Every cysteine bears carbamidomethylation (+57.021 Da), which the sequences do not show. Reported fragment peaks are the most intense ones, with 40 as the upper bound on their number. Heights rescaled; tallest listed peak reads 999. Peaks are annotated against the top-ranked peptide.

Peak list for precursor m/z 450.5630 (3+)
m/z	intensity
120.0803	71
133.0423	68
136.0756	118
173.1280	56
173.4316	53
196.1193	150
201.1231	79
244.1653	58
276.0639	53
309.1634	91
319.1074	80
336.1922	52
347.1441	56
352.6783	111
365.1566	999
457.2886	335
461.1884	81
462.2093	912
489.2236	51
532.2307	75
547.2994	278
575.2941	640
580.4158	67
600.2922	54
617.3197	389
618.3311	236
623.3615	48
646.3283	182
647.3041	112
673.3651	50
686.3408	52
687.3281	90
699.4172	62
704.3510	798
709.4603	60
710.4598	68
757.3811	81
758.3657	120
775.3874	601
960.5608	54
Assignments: none made
Top hit: unassigned
Precursor neutral mass: 1348.667 Da

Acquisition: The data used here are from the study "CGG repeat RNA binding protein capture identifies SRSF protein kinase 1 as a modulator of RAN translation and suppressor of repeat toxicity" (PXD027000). Sample from Homo sapiens. Triplex SILAC HEK293T, PP7-tagged RNA baits captured with PCP-3xFLAG on M2 FLAG beads; on-bead DTT reduction and trypsin digestion; 50 cm PepMap C18 nano-LC, 180 min gradient; Orbitrap Fusion. Conditions of this sample: strain: HEK293T; material: cells; extract: FLAG pull-down of PP7-tagged RNA. Proteins were digested with trypsin. Data were collected with HCD fragmentation on Orbitrap Fusion.